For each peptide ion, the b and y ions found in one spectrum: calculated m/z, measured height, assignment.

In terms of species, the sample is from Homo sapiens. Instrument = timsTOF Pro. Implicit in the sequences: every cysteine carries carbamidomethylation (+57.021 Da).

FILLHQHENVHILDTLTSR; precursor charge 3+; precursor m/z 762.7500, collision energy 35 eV
261.160 52 b2
374.244 58 b3
445.256 47 b7^2+
487.328 51 b4
528.296 41 y9^2+
566.799 84 b9^2+
577.330 59 y5
616.333 60 b10^2+
624.387 85 b5
684.862 92 b11^2+
692.357 60 y6
699.373 75 y12^2+
741.404 67 b12^2+
752.445 42 b6
767.902 53 y13^2+
797.946 55 b13^2+
805.441 79 y7
831.932 69 y14^2+
889.504 33 b7
900.461 100 y15^2+
918.525 58 y8
1013.545 42 y17^2+
1018.547 21 b8
1055.584 21 y9
1056.565 24 b18^2+
1132.590 22 b9
1231.658 21 b10
1368.717 50 b11
1397.738 41 y12

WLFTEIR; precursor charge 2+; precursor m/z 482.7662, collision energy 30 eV
288.203 48 y2
300.171 43 b2
417.246 79 y3
518.293 82 y4
665.362 100 y5
778.446 80 y6

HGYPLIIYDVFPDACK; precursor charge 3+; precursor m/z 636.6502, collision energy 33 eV
307.143 11 y2
358.151 20 b3
378.181 17 y3
493.208 11 y4
568.288 13 b5
590.260 38 y5
681.372 100 b6
737.329 55 y6
794.456 16 b7
836.397 28 y7
951.424 16 y8
957.519 10 b8
1072.546 11 b9
1114.487 18 y9
1171.615 9 b10
1227.571 1 y10

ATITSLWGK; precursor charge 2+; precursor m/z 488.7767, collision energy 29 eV
390.214 100 y3
503.298 50 y4
587.340 38 b6
590.330 20 y5
691.377 74 y6
804.461 17 y7